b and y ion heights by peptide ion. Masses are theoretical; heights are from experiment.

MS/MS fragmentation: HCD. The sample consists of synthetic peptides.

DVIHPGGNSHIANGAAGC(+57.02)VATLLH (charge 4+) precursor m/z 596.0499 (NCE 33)
156.077 : 100 y1
215.103 : 6 b2
242.150 : 2 y4++
269.161 : 37 y2
277.668 : 2 y5++
327.203 : 2 y6++
328.187 : 2 b3
382.245 : 12 y3
407.218 : 6 y7++
457.225 : 4 b14+++
465.246 : 27 b4
480.904 : 2 b15+++
483.293 : 31 y4
504.583 : 2 b16+++
507.741 : 23 b10++
523.590 : 3 b17+++
554.330 : 66 y5
564.283 : 15 b11++
599.802 : 14 b12++
653.398 : 23 y6
656.823 : 13 b13++
676.341 : 3 b7
685.334 : 74 b14++
720.853 : 67 b15++
756.371 : 26 b16++
784.882 : 21 b17++
790.384 : 1 b8
813.429 : 5 y7
864.897 : 7 b18++
870.450 : 5 y8
877.416 : 2 b9
941.487 : 2 y9
1014.475 : 4 b10
1127.559 : 2 b11

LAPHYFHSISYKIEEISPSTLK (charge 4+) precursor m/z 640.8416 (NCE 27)
147.113 : 8 y1
185.128 : 23 b2
260.197 : 3 y2
273.168 : 3 y5++
433.719 : 8 b7++
477.235 : 4 b8++
545.329 : 17 y5
562.959 : 1 b14+++
611.332 : 6 y16+++
622.858 : 6 y11++
632.361 : 24 y6
643.668 : 1 b16+++
660.354 : 3 y17+++
672.679 : 1 b17+++
704.390 : 4 y12++
714.709 : 10 y18+++
722.872 : 4 b12++
729.372 : 3 b6
745.445 : 11 y7
747.906 : 20 y13++
760.395 : 25 y19+++
779.414 : 3 b13++
792.746 : 100 y20+++
804.448 : 10 y14++
816.425 : 13 y21+++
847.964 : 18 y15++
866.431 : 1 b7
874.488 : 14 y8
908.457 : 3 b15++
990.028 : 6 y17++
1003.531 : 15 y9
1071.560 : 7 y18++
1116.615 : 10 y10

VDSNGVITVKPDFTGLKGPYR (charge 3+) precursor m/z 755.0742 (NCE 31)
175.119 : 10 y1
215.103 : 34 b2
302.135 : 7 b3
310.679 : 3 y5++
395.732 : 4 y7++
416.178 : 2 b4
435.235 : 5 y3
446.256 : 4 y8++
473.199 : 18 b5
492.257 : 31 y4
519.790 : 11 y9++
572.267 : 8 b6
577.304 : 3 y10++
620.352 : 16 y5
625.830 : 47 y11++
685.352 : 2 b7
689.878 : 46 y12++
733.436 : 2 y6
737.383 : 7 b14++
739.412 : 12 y13++
786.399 : 1 b8
789.936 : 42 y14++
790.457 : 48 y7
846.478 : 73 y15++
891.505 : 10 y8
896.012 : 11 y16++
924.523 : 18 y17++
981.544 : 7 y18++
1025.060 : 14 y19++
1038.573 : 16 y9
1082.573 : 11 y20++
1153.600 : 5 y10
1250.653 : 100 y11
1378.748 : 15 y12
1477.816 : 4 y13
1578.864 : 6 y14
1691.948 : 2 y15

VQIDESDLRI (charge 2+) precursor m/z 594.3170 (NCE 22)
228.134 : 100 b2
288.203 : 4 y2
341.218 : 18 b3
401.287 : 9 y3
456.245 : 4 b4
480.753 : 3 y8++
516.314 : 3 y4
528.770 : 14 b9++
544.783 : 16 y9++
603.346 : 10 y5
732.389 : 8 y6
787.347 : 3 b7
847.416 : 34 y7
900.431 : 1 b8
960.500 : 82 y8
1088.558 : 1 y9

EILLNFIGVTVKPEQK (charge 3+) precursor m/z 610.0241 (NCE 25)
243.134 : 16 b2
275.171 : 3 y2
356.218 : 8 b3
415.243 : 2 y7++
464.777 : 1 y8++
469.302 : 1 b4
493.287 : 12 y9++
501.267 : 7 y4
549.830 : 17 y10++
623.364 : 33 y11++
629.362 : 3 y5
680.385 : 100 y12++
728.430 : 8 y6
736.927 : 63 y13++
793.469 : 64 y14++
829.478 : 8 y7
850.011 : 1 y15++
928.546 : 2 y8
985.568 : 10 y9
1098.652 : 2 y10